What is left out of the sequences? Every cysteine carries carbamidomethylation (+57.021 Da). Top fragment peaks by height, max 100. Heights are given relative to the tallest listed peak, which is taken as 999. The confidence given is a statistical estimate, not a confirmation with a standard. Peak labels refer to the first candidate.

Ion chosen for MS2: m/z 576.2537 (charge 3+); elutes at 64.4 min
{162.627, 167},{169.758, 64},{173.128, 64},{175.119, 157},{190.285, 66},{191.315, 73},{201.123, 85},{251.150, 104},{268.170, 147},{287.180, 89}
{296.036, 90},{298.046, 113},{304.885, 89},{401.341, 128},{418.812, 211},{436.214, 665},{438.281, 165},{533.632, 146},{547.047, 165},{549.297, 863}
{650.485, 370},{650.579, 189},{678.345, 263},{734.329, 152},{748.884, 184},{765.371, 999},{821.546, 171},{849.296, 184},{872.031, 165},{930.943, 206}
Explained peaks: internal LS-CO (173.128); y1 (175.119); internal LS (201.123); b2 (251.150); y4 (436.214); y5 (549.297); y6 (678.345); y7 (765.371); b7 (849.296)
Possible sequences:
  IHGS(+79.97)VDCLSELSSSR: 99%
Modifications: phosphorylation on S4; Monoisotopic mass: 1725.7393 Da; Precursor mass error: -0.0 ppm; Intensity explained: 52%; Backbone bonds with an ion: 7 of 14; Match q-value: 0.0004; Protein match: CAP-Gly domain-containing linker protein 4 isoform X1 (LOC113117032, A0A6P6R7R9); Measured neutral mass: 1725.739 Da; Order taken from the database: I1-H2, G3-C7

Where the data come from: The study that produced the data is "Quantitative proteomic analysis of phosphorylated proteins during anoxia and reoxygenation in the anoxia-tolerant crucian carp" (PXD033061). Derived from Carassius carassius. Experimental condition: material: brain; extract: phosphopeptides (TiO2 enrichment). Digested with trypsin. Instrument: Q Exactive.